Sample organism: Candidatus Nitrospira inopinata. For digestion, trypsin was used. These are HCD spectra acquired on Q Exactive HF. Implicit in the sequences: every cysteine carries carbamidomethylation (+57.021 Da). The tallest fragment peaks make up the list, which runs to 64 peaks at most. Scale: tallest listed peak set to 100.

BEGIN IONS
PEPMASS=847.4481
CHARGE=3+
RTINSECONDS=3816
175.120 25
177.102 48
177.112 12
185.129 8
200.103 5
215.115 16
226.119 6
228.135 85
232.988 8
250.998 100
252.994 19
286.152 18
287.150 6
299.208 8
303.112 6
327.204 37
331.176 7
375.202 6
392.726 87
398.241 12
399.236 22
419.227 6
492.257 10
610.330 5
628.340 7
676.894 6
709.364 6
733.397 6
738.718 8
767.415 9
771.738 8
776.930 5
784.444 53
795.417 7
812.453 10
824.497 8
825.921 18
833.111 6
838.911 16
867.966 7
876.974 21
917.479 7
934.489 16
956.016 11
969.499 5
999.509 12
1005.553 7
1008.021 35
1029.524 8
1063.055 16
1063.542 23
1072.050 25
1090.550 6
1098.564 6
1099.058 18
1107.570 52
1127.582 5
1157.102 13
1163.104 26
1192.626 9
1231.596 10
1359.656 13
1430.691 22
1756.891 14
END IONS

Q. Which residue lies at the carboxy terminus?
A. Arginine, R.

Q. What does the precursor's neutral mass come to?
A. 2539.322 Da = 3 × (m/z − 1.00728).

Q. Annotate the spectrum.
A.
- y1 +R, 175.120
- y6, 784.444
- y6++, 392.726
- y11++, 676.894
- y13++ +AE, 776.930
- y14++ +A, 812.453
- y15++ +E, 876.974
- y16++ +D, 934.489
- y17++ +F, 1008.021
- y18++ +Q, 1072.050
- y19++ +A, 1107.570
- y19+++, 738.718
- y20++ +V, 1157.102
- y20+++, 771.738
- y21++ +A, 1192.626
- y21+++, 795.417
- b2 +[+43.0058]-LA, 228.135
- b3 +V, 327.204
- b4 +A, 398.241
- b16, 1756.891
- y2-H2O, 286.152
- y6-NH3, 767.415
- y15-H2O++, 867.966
- y17-NH3++, 999.509
- y18-H2O++, 1063.055
- y18-NH3++, 1063.542
- y19-H2O++, 1098.564
- y19-NH3++, 1099.058
- a3, 299.208
- int. AL, 185.129
- int. AQ, 200.103
- int. LRE, 399.236
- int. PNLRE, 610.330

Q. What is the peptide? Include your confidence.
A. [+43.0058]-LAVAQFDEAAEALRLDPNLRER, high, 85%